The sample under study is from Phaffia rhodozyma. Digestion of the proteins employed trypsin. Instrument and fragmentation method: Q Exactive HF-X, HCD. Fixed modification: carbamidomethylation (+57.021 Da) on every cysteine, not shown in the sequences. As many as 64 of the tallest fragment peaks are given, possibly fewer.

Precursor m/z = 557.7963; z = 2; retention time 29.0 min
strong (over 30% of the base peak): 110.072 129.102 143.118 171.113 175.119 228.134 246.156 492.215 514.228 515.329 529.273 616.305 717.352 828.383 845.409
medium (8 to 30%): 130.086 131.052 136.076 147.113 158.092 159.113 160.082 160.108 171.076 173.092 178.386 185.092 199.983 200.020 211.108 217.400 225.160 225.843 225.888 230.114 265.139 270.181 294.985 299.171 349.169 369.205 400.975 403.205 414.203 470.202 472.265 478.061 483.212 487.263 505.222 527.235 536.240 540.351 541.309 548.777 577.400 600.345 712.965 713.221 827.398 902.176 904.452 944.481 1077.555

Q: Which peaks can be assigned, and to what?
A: 175.12 y1, 246.16 y2, 529.27 y5, 265.14 y5^2+, 616.31 y6, 717.35 y7, 845.41 y8, 944.48 y9, 171.11 b2, 270.18 b3, 158.09 y1-NH3, 827.40 y8-H2O, 828.38 y8-NH3, 143.12 a2, 185.09 int. SP, 228.13 int. VQ, 230.11 int. QT

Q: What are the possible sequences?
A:
1) GLVQTSPADAR [99%]

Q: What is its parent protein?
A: mRNA cleavage and polyadenylation factor I complex, subunit RNA15 (A0A0F7SMP6), residues 146 to 156.

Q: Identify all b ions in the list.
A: b2 and b3.